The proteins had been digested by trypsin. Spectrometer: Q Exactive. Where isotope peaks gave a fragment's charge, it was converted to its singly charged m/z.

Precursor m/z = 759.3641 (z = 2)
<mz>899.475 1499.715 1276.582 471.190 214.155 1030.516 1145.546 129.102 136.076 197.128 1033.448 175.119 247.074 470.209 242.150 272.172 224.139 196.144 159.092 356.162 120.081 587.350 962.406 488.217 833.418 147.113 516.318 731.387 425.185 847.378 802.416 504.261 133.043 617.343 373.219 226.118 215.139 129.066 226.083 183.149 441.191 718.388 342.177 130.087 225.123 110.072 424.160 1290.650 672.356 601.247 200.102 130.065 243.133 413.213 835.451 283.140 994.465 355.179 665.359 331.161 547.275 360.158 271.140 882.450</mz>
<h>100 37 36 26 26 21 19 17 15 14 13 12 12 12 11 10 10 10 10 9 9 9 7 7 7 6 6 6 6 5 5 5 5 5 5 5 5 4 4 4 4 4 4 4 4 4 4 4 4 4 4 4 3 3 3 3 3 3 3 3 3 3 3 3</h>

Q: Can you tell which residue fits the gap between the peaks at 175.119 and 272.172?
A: The residue matching the gap of 97.053 is proline (P), residue mass 97.053.

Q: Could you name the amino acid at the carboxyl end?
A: That is arginine (R).

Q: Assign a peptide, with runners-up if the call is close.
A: {"QLMDMPANLMTPR": "99%"}

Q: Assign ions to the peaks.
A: y1 at 175.119, a2 at 214.155, b2-18 at 224.139, b2-17 at 225.123, b2 at 242.150, internal MD at 247.074, y2 at 272.172, internal PAN at 283.140, b3-18 at 355.179, b3-17 at 356.162, internal LMD at 360.158, y3 at 373.219, b4-18 at 470.209, b4-17 at 471.190, b4 at 488.217, y4 at 504.261, b5-18 at 601.247, y5 at 617.343, y6 at 731.387, y7 at 802.416, y8-17 at 882.450, y8 at 899.475, y9 at 1030.516, y10 at 1145.546, y11 at 1276.582

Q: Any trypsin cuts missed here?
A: No.

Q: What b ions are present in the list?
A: b2 and b4.

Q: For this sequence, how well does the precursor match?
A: The m/z should be 759.3673 in theory, so the error is -4.2 ppm.

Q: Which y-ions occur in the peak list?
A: y1, y2, y3, y4, y5, y6, y7, y8, y9, y10 and y11.